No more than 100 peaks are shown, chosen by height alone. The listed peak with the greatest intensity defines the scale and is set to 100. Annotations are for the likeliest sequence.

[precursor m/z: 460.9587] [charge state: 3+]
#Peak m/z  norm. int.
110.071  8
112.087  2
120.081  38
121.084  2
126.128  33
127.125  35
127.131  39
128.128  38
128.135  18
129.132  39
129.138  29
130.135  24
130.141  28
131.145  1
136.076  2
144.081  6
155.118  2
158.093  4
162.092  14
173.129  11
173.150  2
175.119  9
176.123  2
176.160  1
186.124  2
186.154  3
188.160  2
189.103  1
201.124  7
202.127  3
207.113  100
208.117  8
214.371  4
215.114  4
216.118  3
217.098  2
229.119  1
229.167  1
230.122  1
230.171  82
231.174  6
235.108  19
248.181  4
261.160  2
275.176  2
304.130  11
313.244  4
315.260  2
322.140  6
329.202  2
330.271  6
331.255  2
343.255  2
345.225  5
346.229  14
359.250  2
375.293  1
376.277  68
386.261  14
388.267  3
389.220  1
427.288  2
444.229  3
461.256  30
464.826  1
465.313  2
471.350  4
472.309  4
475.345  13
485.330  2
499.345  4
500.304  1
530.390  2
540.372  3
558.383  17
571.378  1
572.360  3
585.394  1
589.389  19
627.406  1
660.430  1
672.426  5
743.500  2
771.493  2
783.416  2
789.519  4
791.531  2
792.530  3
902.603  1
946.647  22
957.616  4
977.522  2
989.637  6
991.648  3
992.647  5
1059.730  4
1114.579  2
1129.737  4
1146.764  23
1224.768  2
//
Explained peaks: 376.277 = y1 +K(tmt), 475.345 = y2 +V, 589.389 = y3 +N, 946.647 = y4 +K(tmt), 1059.730 = y5 +L, 1146.764 = y6 +S, 235.108 = b2 +SF, 322.140 = b3 +S, 359.250 = y1-NH3, 571.378 = y3-H2O, 572.360 = y3-NH3, 465.313 = y4-NH3++, 1129.737 = y6-NH3, 217.098 = b2-H2O, 304.130 = b3-H2O, 207.113 = a2, 173.129 = internal-SL-CO, 201.124 = internal-SL, 471.350 = internal-LK(tmt), 472.309 = internal-K(tmt)N, 540.372 = internal-SLK(tmt)-H2O, 558.383 = internal-SLK(tmt), 585.394 = internal-LK(tmt)N, 672.426 = internal-SLK(tmt)N, 120.081 = immonium F, 230.171 = intact tag, 126.128 = reporter ion, 127.125 = reporter ion, 127.131 = reporter ion, 128.128 = reporter ion, 128.135 = reporter ion, 129.132 = reporter ion, 129.138 = reporter ion, 130.135 = reporter ion, 130.141 = reporter ion, 131.145 = reporter ion, 121.084 = immonium F 13C, 208.117 = a2 13C, 231.174 = intact tag 13C
Top candidate: SFSLK(tmt)NVK(tmt)
Chance of being right: 99%
PTMs: a TMT 6/10/11-plex tag on K5 and a TMT 6/10/11-plex tag on K8
Chemical formula: C58[13C]8H111N13[15N]2O16
Error: +0.0 ppm
Explained intensity: 77%
Backbone bonds with an ion: 6 of 7
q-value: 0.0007
Protein: ATP-dependent RNA helicase DDX39A (DDX39A, O00148)

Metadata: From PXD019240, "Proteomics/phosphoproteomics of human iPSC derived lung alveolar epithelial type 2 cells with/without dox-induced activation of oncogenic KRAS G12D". The sample originates from Homo sapiens. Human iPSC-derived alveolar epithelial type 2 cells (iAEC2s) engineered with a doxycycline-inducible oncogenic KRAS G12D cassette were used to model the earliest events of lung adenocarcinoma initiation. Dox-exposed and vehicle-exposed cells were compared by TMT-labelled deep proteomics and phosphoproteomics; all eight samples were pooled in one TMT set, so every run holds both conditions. Conditions of this sample: strain: iPSC line with NKX2-1 GFP and SFTPC tdTomato reporters; material: iPSC-derived alveolar epithelial type 2 cells; genotype: doxycycline-inducible KRAS G12D in AAVS1; extract: whole proteome; tmt mix: doxycycline vs vehicle. Digestion was done with trypsin. The mass spectrometer was Q Exactive HF-X. These are deconvoluted peaks, so an ion of higher charge, the precursor included, can appear at its 1+ m/z.